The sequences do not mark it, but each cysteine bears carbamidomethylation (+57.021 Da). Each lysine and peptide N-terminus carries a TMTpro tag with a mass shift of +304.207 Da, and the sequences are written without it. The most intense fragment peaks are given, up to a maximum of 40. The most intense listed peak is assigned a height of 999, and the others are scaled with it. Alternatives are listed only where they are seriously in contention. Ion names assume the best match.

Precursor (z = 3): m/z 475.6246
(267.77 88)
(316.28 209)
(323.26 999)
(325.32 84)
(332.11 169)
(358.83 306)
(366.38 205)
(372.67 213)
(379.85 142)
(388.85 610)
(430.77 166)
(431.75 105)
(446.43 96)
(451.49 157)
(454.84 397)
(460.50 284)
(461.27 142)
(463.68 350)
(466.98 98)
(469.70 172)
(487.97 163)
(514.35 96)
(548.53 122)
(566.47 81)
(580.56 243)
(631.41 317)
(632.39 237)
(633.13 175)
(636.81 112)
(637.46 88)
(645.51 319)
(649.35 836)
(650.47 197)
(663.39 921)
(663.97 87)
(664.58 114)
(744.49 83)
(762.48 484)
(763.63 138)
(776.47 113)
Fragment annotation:
ion	m/z
y3++	325.32
b4-H2O++	379.85
b4++	388.85
y1+	451.49
precursor-H2O+++	469.70
y3+	649.35
y3+ isotope	650.47
b3+	663.39
y4+	762.48
y4+ isotope	763.63
b4+	776.47
Top hit: EQTLPTK
Reliability: fairly high, 85%
Chemical formula: C51[13C]14H111N11[15N]4O19 | Error: -0.8 ppm | Matched intensity: 39% | Precursor neutral mass: 1423.852 Da | Order not fixed by the main ion series: E1-T3, P5-T6

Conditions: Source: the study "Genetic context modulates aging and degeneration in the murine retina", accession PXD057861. Species: Mus musculus. Recorded for this sample: material: retina; mixed conditions: nine mouse strains at 4, 12 and 18 months, both sexes, plus pooled carrier channel. Cleaved with trypsin. The instrument in this experiment was Orbitrap Eclipse; ions were fragmented by CID. Low-resolution MS/MS; allow 0.5 m/z on fragment masses.